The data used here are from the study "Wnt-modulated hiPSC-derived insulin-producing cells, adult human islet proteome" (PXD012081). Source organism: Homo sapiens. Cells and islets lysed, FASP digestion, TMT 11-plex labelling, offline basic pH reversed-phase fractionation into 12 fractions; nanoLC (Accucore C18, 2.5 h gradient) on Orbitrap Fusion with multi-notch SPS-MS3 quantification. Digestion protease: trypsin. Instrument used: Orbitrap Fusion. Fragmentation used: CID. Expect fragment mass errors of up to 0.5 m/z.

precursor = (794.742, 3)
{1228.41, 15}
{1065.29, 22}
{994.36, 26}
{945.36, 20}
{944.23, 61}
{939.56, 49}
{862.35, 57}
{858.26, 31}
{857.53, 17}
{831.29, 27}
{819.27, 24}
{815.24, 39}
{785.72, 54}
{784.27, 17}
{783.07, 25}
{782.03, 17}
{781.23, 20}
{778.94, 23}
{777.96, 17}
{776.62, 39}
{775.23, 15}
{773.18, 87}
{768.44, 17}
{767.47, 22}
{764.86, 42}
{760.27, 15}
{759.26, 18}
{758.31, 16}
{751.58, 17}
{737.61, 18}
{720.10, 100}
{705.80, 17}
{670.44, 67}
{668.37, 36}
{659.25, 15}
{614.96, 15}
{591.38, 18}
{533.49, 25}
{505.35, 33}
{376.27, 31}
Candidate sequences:
- [TMT6plex]-TASLSAAYAC[Carbamidomethyl]GGVEFYEK[TMT6plex] (high)
Modifications: a TMT 6/10/11-plex tag on the N-terminus, carbamidomethylation on C10 and a TMT 6/10/11-plex tag on K18
Chemical formula: C101[13C]8H166N22[15N]2O33S
Calculated mass: 2381.1979 Da
Share of listed intensity explained: 52%
Backbone bonds with an ion: 9 of 17
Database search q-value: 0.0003
Protein: Transmembrane protein 177 (TMEM177, Q53S58)
Position in protein: 235-252
Protein's organism: Homo sapiens
Residues whose order the peaks leave open: T1-A7, C10-G12
Marked peaks: b13++ 720.10; b12++ 670.44; y5 944.23; b16++ 939.56; y4 815.24; y11++ 776.62; y3 668.37; y2 505.35; b15++ 858.26; y1 376.27; b7 831.29; b8 994.36; b9++ 533.49; b9 1065.29; y5 iso1 945.36; y9++ 659.25; b14-H2O++ 775.23